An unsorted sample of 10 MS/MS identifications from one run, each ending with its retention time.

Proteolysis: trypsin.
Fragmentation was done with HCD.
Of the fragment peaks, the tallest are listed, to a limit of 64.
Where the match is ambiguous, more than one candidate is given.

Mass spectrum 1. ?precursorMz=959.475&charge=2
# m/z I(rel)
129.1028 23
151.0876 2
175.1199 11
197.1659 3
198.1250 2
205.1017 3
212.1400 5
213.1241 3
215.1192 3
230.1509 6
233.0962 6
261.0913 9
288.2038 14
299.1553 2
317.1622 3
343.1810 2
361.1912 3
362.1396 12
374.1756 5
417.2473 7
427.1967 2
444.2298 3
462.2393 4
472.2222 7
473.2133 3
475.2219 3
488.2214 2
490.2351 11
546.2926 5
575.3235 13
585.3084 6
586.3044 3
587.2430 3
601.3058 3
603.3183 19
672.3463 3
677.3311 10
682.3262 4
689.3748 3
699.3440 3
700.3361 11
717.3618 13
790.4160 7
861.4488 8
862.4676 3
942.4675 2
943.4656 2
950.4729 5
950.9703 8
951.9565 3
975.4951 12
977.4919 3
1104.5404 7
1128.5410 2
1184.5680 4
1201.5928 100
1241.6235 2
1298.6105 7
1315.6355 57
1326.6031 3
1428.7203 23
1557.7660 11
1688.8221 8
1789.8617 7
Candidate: KTMEINPENAIMEELR, confident, 99%
Fragment assignments:
mz,ion
175.1199,y1
205.1017,int(TM-CO)
212.1400,b2-H2O
213.1241,b2-NH3
230.1509,b2
233.0962,int(TM)
261.0913,int(ME)
288.2038,y2
343.1810,b3-H2O
361.1912,b3
362.1396,int(TME)
374.1756,int(MEI)
417.2473,y3
462.2393,a4
473.2133,b4-NH3
475.2219,int(TMEI)
488.2214,int(MEIN)
490.2351,b4
546.2926,y4
575.3235,a5
585.3084,b5-H2O
601.3058,y10²⁺
603.3183,b5
677.3311,y5
700.3361,b6-NH3
717.3618,b6
790.4160,y6
861.4488,y7
943.4656,b8
950.4729,parent-H2O²⁺
950.9703,parent-NH3²⁺
975.4951,y8
1104.5404,y9
1128.5410,b10
1184.5680,y10-NH3
1201.5928,y10
1241.6235,b11
1298.6105,y11-NH3
1315.6355,y11
1428.7203,y12
1557.7660,y13
1789.8617,y15
Retention time: 52.5 min

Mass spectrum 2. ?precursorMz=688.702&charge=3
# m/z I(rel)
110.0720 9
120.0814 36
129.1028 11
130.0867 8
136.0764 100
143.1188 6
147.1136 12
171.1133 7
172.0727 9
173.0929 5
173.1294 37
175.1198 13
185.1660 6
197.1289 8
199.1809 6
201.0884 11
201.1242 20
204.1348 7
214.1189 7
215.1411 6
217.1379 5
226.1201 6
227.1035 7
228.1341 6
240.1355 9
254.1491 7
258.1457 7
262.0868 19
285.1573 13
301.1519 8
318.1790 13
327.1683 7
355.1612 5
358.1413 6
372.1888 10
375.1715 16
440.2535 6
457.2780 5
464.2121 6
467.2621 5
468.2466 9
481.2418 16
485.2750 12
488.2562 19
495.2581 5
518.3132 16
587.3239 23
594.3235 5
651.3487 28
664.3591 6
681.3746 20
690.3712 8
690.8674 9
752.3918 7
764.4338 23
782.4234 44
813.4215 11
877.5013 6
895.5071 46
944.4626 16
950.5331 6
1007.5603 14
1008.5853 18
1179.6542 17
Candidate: NM(ox)IIVPEMIGSVIGIYNGK, confident, 99%
Fragment assignments:
mz,ion
129.1028,y1-H2O
130.0867,y1-NH3
136.0764,Imm-Y
143.1188,int(IG-CO)
147.1136,y1
171.1133,int(IG)
172.0727,int(NG)
197.1289,int(VP)
204.1348,y2
227.1035,int(PE)
240.1355,int(IGS-H2O)
258.1457,int(IGS)
262.0868,b2
301.1519,y3-NH3
318.1790,y3
358.1413,b3-NH3
375.1715,b3
464.2121,y4-NH3
467.2621,y9-NH3²⁺
481.2418,y4
488.2562,b4
587.3239,b5
594.3235,y5
651.3487,y6
690.8674,y13²⁺
764.4338,y7
813.4215,b7
944.4626,b8
950.5331,y9
1007.5603,y10
Retention time: 79.5 min

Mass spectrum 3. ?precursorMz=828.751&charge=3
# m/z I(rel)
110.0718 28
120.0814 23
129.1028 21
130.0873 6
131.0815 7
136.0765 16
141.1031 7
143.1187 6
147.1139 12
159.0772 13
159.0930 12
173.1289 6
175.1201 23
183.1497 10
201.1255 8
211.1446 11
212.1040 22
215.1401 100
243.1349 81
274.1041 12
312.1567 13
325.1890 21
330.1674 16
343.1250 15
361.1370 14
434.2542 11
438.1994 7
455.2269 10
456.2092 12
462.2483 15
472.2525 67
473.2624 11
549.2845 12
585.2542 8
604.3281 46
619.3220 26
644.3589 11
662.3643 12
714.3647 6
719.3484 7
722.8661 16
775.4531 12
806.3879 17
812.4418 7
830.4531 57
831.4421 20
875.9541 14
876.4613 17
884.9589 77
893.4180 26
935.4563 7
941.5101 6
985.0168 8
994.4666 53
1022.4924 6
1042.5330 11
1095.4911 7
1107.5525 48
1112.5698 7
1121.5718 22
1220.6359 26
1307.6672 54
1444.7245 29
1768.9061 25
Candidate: IESADSIPNLHSIITASDGAM(ox)VAR, fairly confident, 85%; or IESADSIPNLHSILTASDGAM(ox)VAR, doubtful, 10%
Fragment assignments (top candidate):
mz,ion
110.0718,Imm-H
131.0815,int(SA-CO)
159.0772,int(SA)
173.1289,int(SI-CO)
175.1201,y1
183.1497,int(IP-CO)
201.1255,int(SI)
211.1446,int(IP)
212.1040,int(PN)
215.1401,a2
243.1349,b2
274.1041,int(SAD)
312.1567,b3-H2O
325.1890,int(IPN)
330.1674,b3
361.1370,int(SADS)
462.2483,int(PNLH)
549.2845,int(PNLHS)
585.2542,b6-H2O
662.3643,int(PNLHSI)
722.8661,y14²⁺
875.9541,y17-H2O²⁺
876.4613,y17-H2O²⁺ iso1
884.9589,y17²⁺
893.4180,y9
985.0168,y19²⁺
994.4666,y10
1042.5330,y20²⁺
1107.5525,y11
1112.5698,y22-H2O²⁺
1121.5718,y22²⁺
1220.6359,y12
1307.6672,y13
1444.7245,y14
1768.9061,y17
Retention time: 57.7 min

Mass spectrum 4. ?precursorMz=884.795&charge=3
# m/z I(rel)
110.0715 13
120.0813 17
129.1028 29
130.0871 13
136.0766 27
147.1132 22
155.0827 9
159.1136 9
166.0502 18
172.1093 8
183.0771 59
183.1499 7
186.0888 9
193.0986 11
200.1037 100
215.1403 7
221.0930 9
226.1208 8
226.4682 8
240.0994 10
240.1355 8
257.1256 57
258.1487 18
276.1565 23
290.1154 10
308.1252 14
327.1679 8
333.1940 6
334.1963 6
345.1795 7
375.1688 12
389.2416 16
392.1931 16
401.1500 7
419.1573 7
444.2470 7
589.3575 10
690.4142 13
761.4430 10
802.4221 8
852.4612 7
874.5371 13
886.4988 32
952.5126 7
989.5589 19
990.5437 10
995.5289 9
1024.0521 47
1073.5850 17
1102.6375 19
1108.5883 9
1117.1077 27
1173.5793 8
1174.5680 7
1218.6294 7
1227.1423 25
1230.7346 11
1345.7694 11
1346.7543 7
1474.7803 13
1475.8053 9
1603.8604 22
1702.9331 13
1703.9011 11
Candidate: AQGYSVGSSLVEEDKLDLATSLIEK, confident, 99%
Fragment assignments:
mz,ion
129.1028,y1-H2O
130.0871,y1-NH3
136.0766,Imm-Y
147.1132,y1
172.1093,a2
183.0771,b2-NH3
186.0888,int(QG)
193.0986,int(GY-CO)
200.1037,b2
221.0930,int(GY)
240.0994,b3-NH3
257.1256,b3
258.1487,y2-H2O
276.1565,y2
290.1154,int(GYS-H2O)
308.1252,int(GYS)
345.1795,int(GSSL)
389.2416,y3
589.3575,y5
690.4142,y6
761.4430,y7
802.4221,y14²⁺
874.5371,y8
989.5589,y9
995.5289,y18²⁺
1024.0521,y19²⁺
1073.5850,y20²⁺
1102.6375,y10
1108.5883,y21-NH3²⁺
1117.1077,y21²⁺
1218.6294,y23-NH3²⁺
1227.1423,y23²⁺
1230.7346,y11
1345.7694,y12
1474.7803,y13
1603.8604,y14
1702.9331,y15
Retention time: 62.7 min

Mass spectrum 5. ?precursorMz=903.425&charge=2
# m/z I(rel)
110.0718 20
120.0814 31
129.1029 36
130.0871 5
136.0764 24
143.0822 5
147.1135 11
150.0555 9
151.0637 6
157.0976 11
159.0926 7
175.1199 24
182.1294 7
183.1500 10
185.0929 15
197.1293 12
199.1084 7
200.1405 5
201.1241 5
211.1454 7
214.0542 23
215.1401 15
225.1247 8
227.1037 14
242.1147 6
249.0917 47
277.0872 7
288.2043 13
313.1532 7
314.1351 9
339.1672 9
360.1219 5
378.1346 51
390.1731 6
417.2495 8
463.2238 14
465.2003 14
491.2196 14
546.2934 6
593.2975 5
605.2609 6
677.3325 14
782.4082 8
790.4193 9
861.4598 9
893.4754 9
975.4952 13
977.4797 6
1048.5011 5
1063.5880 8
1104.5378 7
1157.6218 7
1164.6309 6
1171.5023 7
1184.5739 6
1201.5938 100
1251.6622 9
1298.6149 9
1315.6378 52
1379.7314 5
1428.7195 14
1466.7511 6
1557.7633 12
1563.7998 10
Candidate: TM(ox)EINPENAIMEELR, confident, 99%
Fragment assignments:
mz,ion
175.1199,y1
185.0929,b2-CH4SO
199.1084,int(PE-CO)
227.1037,int(PE)
249.0917,b2
277.0872,int(M(ox)E)
288.2043,y2
314.1351,b3-CH4SO
360.1219,b3-H2O
378.1346,b3
390.1731,int(M(ox)EI)
417.2495,y3
463.2238,a4
491.2196,b4
546.2934,y4
605.2609,b5
677.3325,y5
790.4193,y6
861.4598,y7
975.4952,y8
1104.5378,y9
1184.5739,y10-NH3
1201.5938,y10
1298.6149,y11-NH3
1315.6378,y11
1428.7195,y12
1557.7633,y13
Looks chimeric with: AAVPSGASTGIYEALELR (2+), giving b2 143.0822, y7 893.4754, y9 1063.5880, y10 1164.6309, y11 1251.6622, y13 1379.7314, y14 1466.7511, y15 1563.7998
Retention time: 60.2 min

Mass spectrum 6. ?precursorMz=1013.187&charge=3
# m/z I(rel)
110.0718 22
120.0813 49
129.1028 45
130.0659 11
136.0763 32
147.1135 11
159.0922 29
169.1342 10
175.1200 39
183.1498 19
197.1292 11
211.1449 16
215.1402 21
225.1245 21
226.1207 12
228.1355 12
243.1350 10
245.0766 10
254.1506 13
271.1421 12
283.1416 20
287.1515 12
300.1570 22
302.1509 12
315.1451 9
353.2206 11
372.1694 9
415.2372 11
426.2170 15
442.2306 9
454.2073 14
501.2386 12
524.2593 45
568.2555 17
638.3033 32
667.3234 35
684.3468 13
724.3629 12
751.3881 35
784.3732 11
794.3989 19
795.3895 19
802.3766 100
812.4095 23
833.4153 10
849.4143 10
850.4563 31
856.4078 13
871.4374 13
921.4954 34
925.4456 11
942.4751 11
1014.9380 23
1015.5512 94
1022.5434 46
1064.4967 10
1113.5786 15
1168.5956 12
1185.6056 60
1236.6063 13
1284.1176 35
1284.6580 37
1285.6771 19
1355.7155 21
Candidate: QWGVNVQPLSGSPANFAVYTAVLNPHDR, fairly confident, 90%
Fragment assignments:
mz,ion
110.0718,Imm-H
120.0813,Imm-F
136.0763,Imm-Y
159.0922,Imm-W
175.1200,y1
183.1498,int(PL-CO)
211.1449,int(PL)
226.1207,int(QP)
228.1355,int(VQ)
271.1421,int(GVN)
283.1416,int(PAN)
287.1515,a2
315.1451,b2
372.1694,b3
442.2306,int(PLSGS)
454.2073,b4-NH3
524.2593,y4
568.2555,b5-NH3
638.3033,y5
667.3234,b6-NH3
684.3468,b6
751.3881,y6
794.3989,b7-H2O
795.3895,b7-NH3
812.4095,b7
850.4563,y7
921.4954,y8
1022.5434,b9
1113.5786,y21²⁺
1185.6056,y10
1236.6063,b12-NH3
1355.7155,y12
Retention time: 69.5 min

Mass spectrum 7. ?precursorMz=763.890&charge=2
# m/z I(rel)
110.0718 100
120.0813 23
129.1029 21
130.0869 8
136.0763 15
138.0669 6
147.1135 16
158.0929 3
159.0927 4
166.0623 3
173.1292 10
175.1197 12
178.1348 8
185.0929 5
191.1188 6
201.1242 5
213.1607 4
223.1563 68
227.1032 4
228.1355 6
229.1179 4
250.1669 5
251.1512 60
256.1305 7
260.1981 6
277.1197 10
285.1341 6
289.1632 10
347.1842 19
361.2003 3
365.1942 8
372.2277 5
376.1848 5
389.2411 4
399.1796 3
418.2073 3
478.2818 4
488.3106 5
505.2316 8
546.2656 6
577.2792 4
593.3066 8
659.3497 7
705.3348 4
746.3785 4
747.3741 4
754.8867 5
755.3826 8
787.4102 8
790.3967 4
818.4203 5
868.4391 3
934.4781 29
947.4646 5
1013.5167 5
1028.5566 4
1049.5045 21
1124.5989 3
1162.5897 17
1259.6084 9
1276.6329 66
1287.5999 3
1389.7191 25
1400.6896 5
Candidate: HLNLDFQLQEGGR, confident, 99%
Fragment assignments:
mz,ion
110.0718,Imm-H
120.0813,Imm-F
158.0929,y1-NH3
175.1197,y1
201.1242,int(LD-CO)
223.1563,a2
228.1355,int(LN)
229.1179,int(LD)
251.1512,b2
289.1632,y3
347.1842,b3-H2O
365.1942,b3
418.2073,y4
478.2818,b4
546.2656,y5
593.3066,b5
659.3497,y6
754.8867,parent-H2O²⁺
755.3826,parent-NH3²⁺
787.4102,y7
868.4391,b7
934.4781,y8
1049.5045,y9
1162.5897,y10
1259.6084,y11-NH3
1276.6329,y11
1389.7191,y12
Looks chimeric with: FADNEELQSEWR (2+), giving y2 361.2003, y4 577.2792, y5 705.3348, y6 818.4203, y7 947.4646
Retention time: 39.5 min

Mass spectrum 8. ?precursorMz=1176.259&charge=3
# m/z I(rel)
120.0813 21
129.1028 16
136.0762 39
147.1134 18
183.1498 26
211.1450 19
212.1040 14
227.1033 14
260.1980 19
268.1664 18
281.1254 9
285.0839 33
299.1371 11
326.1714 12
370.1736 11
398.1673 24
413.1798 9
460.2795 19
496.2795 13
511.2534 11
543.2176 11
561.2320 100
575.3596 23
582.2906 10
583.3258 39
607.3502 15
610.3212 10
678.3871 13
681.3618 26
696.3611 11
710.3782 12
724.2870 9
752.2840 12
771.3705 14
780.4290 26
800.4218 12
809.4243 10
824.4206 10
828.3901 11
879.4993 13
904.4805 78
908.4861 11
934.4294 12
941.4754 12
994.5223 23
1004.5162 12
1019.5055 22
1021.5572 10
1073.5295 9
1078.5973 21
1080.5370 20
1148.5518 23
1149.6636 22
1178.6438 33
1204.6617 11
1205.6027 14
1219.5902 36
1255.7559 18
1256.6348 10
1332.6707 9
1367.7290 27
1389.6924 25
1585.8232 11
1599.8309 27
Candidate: VAGGPLGEVVDPLYPGGSFDPLGLAEDPEAFAELK, confident, 99%
Fragment assignments:
mz,ion
120.0813,Imm-F
129.1028,y1-H2O
136.0762,Imm-Y
147.1134,y1
183.1498,int(PL-CO)
211.1450,int(PL)
212.1040,int(GGP)
227.1033,int(PE)
260.1980,y2
268.1664,int(GPL)
299.1371,int(PGGS)
326.1714,int(DPL)
460.2795,y4
496.2795,int(PLGEV)
561.2320,int(PGGSFD)
607.3502,y5
678.3871,y6
681.3618,b8
780.4290,b9
800.4218,y15²⁺
879.4993,b10
904.4805,y8
994.5223,b11
1019.5055,y9
1080.5370,y21²⁺
1148.5518,y10
1204.6617,b13
1219.5902,y11
1332.6707,y12
1367.7290,b14
1389.6924,y13
1599.8309,y15
Retention time: 87.8 min

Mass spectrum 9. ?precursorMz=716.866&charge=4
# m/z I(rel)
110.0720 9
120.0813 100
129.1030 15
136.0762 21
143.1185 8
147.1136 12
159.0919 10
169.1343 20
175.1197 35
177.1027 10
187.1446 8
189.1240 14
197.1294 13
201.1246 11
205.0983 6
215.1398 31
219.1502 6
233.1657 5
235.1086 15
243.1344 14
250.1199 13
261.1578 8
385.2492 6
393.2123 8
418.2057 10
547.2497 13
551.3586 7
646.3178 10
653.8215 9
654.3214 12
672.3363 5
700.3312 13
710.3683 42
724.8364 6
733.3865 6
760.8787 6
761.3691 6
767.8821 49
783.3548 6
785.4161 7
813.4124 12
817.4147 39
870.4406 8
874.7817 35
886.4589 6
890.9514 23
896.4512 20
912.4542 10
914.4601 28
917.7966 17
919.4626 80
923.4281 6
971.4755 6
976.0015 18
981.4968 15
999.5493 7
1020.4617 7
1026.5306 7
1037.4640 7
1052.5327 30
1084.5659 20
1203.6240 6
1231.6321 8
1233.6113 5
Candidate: LEGERDITLGFVDLLRDDFIEQDR, confident, 99%
Fragment assignments:
mz,ion
120.0813,Imm-F
175.1197,y1
177.1027,int(GF-CO)
205.0983,int(GF)
215.1398,a2
243.1344,b2
385.2492,int(ITLG)
418.2057,y3
547.2497,y4
653.8215,y10²⁺
654.3214,y10²⁺ iso1
672.3363,a6
700.3312,b6
710.3683,y11²⁺
767.8821,y12²⁺
785.4161,a7
813.4124,b7
817.4147,y13²⁺
874.7817,y22³⁺
890.9514,y14²⁺
896.4512,b8-H2O
914.4601,b8
917.7966,y23³⁺
919.4626,y15²⁺
976.0015,y16²⁺
1026.5306,y17²⁺
1037.4640,y8
1084.5659,b10
1231.6321,b11
Retention time: 82.9 min

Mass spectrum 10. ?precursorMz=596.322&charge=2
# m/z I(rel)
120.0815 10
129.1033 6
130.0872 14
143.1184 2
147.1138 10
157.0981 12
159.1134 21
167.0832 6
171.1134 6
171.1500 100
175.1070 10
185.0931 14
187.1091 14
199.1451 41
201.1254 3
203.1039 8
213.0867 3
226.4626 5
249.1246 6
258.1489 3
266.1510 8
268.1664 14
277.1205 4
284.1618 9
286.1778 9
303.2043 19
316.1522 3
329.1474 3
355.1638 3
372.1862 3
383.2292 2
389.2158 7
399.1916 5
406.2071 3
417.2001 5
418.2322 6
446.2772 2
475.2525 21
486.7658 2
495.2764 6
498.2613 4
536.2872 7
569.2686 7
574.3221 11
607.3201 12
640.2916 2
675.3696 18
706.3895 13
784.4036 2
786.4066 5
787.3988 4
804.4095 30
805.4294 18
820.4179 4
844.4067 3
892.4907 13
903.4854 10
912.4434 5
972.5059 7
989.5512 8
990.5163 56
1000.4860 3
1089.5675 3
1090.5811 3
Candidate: TTPSVVAFNQK, confident, 99%
Fragment assignments:
mz,ion
120.0815,Imm-F
129.1033,y1-H2O
130.0872,y1-NH3
147.1138,y1
175.1070,a2
185.0931,b2-H2O
203.1039,b2
258.1489,y2-NH3
266.1510,int(PSV-H2O)
284.1618,int(PSV)
372.1862,y3-NH3
383.2292,int(PSVV)
389.2158,y3
486.7658,y9-NH3²⁺
495.2764,y9²⁺
536.2872,y4
607.3201,y5
706.3895,y6
892.4907,y8
972.5059,y9-NH3
989.5512,y9
1090.5811,y10
Looks chimeric with: VVSVETVGDGVK (2+), giving b2 199.1451, b3 286.1778, y3 303.2043, y4 418.2322, y5 475.2525, y6 574.3221, y7 675.3696, y8 804.4095, y9 903.4854, y10 990.5163
Retention time: 28.9 min